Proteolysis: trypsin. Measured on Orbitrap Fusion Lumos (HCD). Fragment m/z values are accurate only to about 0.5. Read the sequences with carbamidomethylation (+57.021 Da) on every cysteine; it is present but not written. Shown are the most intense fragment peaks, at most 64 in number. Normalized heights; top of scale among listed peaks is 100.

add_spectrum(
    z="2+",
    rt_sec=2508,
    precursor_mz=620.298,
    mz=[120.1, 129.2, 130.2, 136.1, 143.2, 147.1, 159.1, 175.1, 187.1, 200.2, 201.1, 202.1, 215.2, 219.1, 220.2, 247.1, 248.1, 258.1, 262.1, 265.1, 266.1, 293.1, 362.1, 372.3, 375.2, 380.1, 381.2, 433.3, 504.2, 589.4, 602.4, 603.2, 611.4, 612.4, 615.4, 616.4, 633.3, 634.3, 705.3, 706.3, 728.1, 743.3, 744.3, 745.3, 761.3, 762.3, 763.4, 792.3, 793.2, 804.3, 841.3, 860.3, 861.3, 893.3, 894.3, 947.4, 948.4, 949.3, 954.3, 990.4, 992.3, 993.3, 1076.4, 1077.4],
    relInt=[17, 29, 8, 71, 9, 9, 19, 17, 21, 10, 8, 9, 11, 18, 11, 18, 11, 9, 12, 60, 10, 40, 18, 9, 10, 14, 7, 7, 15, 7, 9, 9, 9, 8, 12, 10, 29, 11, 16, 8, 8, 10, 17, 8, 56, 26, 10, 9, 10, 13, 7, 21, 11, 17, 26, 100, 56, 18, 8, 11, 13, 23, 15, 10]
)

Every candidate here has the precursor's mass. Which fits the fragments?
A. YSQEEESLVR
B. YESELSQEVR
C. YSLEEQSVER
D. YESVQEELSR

YESVQEELSR, labeled D. Matched fragment ions of the b and y series: 4 for A, 6 for B, 2 for C and 12 for D.

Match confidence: 99%
Identified fragments: {"175.1": "y1", "262.1": "y2", "375.2": "y3", "504.2": "y4", "633.3": "y5", "761.3": "y6", "860.3": "y7", "947.4": "y8", "1076.4": "y9", "293.1": "b2", "380.1": "b3", "743.3": "y6-18", "744.3": "y6-17", "362.1": "b3-18", "589.4": "b5-18", "265.1": "a2", "611.4": "precursor-18^2+", "634.3": "y5 iso1", "745.3": "y6-17 iso1", "762.3": "y6 iso1", "861.3": "y7 iso1", "948.4": "y8 iso1", "1077.4": "y9 iso1"}